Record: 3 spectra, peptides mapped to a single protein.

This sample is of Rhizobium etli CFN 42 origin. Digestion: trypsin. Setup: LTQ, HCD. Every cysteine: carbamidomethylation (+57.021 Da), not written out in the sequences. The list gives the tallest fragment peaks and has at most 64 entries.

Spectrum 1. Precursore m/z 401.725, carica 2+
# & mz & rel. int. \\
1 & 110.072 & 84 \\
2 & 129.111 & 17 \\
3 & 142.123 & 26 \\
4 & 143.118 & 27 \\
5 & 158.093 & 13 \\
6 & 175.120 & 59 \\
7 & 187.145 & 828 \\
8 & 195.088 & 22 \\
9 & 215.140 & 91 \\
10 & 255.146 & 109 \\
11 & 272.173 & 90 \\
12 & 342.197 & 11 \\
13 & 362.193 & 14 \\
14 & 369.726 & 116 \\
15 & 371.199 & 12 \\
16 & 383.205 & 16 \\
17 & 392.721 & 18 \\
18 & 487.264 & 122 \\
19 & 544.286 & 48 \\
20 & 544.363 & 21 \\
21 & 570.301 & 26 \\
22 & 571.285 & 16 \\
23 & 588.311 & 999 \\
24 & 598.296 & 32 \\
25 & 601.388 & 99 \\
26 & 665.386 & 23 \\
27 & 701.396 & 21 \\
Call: TITSQPR (very high)
What each peak is:
175.120	y1
272.173	y2
487.264	y4
588.311	y5
701.396	y6
215.140	b2
158.093	y1-NH3
255.146	y2-NH3
383.205	y3-NH3
570.301	y5-H2O
571.285	y5-NH3
342.197	y6-H2O^2
187.145	a2
392.721	prec-H2O^2

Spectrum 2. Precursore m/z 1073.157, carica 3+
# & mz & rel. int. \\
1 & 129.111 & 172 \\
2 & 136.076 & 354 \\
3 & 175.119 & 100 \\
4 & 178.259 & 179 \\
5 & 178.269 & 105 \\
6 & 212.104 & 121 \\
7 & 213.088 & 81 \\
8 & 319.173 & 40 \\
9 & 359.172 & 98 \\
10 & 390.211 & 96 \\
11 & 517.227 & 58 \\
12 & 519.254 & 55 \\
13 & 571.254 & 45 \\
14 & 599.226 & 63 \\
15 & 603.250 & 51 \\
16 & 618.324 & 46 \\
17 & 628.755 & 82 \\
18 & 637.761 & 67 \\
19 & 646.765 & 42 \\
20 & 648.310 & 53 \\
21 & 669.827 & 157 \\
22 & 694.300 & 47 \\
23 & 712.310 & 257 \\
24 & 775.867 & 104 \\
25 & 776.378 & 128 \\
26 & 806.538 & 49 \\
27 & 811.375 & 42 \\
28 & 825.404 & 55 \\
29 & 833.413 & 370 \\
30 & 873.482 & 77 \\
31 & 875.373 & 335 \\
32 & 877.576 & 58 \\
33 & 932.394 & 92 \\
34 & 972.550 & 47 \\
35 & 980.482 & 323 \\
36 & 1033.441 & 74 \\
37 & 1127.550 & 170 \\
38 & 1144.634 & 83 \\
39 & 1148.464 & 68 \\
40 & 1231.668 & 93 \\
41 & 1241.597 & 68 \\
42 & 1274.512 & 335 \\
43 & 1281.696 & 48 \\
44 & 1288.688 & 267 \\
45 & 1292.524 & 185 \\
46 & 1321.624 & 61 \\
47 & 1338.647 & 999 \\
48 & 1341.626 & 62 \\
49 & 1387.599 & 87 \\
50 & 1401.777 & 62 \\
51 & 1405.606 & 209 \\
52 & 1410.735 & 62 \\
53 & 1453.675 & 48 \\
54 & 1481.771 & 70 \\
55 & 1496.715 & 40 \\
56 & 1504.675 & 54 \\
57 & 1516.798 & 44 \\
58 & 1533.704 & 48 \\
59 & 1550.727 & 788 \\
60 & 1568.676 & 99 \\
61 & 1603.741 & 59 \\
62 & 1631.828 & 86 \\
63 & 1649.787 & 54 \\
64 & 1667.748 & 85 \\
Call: HANM[+15.9949]ELYGTDGSLYVPDPNFFGGTVEASGR (very high)
What each peak is:
175.119	y1
319.173	y3
390.211	y4
519.254	y5
618.324	y6
833.413	y9
980.482	y10
1127.550	y11
1241.597	y12
1338.647	y13
669.827	y13^2
1453.675	y14
1550.727	y15
775.867	y15^2
1649.787	y16
825.404	y16^2
599.226	b5
712.310	b6
875.373	b7
932.394	b8
1033.441	b9
517.227	b9^2
1148.464	b10
603.250	b11^2
1292.524	b12
646.765	b12^2
1405.606	b13
1568.676	b14
1667.748	b15
1321.624	y13-NH3
1533.704	y15-NH3
648.310	b6-CH4SO
694.300	b6-H2O
811.375	b7-CH4SO
1274.512	b12-H2O
637.761	b12-H2O^2
1387.599	b13-H2O
1504.675	b14-CH4SO
1603.741	b15-CH4SO
212.104	internal PN
213.088	internal PD
359.172	internal PNF
571.254	internal PDPNF
136.076	immonium Y

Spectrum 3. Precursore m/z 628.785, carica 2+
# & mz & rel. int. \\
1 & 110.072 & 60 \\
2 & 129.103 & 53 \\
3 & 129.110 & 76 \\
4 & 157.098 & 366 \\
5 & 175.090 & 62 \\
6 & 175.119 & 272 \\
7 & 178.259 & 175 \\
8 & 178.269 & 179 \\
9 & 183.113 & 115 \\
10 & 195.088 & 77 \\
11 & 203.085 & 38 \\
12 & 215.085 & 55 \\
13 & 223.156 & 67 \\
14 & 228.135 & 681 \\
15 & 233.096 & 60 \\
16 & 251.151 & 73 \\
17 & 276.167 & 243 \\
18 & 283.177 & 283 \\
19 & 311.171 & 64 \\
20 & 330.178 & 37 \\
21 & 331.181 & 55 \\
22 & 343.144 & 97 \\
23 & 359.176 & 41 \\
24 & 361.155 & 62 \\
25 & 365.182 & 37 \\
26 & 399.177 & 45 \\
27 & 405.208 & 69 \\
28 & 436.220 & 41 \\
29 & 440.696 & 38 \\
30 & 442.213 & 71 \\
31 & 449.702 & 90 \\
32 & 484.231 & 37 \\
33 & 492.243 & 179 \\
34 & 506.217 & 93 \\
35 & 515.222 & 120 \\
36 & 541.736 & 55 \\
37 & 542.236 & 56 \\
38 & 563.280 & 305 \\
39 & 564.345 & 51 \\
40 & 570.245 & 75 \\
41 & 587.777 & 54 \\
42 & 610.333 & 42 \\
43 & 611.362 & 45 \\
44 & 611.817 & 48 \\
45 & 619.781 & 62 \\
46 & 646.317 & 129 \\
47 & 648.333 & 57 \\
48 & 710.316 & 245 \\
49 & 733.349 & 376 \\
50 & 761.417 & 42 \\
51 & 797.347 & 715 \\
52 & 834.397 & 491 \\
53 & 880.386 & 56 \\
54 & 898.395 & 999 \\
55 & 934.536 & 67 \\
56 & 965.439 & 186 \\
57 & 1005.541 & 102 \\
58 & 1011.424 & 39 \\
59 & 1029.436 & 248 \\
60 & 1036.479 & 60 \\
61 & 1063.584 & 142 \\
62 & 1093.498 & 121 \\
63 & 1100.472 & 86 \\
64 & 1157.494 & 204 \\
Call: VGAMTSM[+15.9949]ASETR (very high)
What each peak is:
175.119	y1
276.167	y2
405.208	y3
492.243	y4
563.280	y5
710.316	y6
797.347	y7
399.177	y7^2
898.395	y8
449.702	y8^2
1029.436	y9
515.222	y9^2
1100.472	y10
1157.494	y11
157.098	b2
228.135	b3
359.176	b4
646.317	y6-CH4SO
733.349	y7-CH4SO
834.397	y8-CH4SO
880.386	y8-H2O
440.696	y8-H2O^2
965.439	y9-CH4SO
1011.424	y9-H2O
506.217	y9-H2O^2
1036.479	y10-CH4SO
541.736	y10-H2O^2
1093.498	y11-CH4SO
570.245	y11-H2O^2
442.213	b5-H2O
129.103	a2
331.181	a4
619.781	prec-H2O^2
175.090	internal AM-CO
203.085	internal AM
215.085	internal MT-H2O
233.096	internal MT
361.155	internal GAMT
542.236	y10-H2O^2 iso1

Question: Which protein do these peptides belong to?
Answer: Probable oxidoreductase protein (RHE_CH02455, Q2K7F4).

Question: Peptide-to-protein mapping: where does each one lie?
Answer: VGAMTSMASETR (196-207), TITSQPR (208-214), HANMELYGTDGSLYVPDPNFFGGTVEASGR (252-281).

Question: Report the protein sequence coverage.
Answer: The peptides include 49 of the 377 residues of the protein (13%).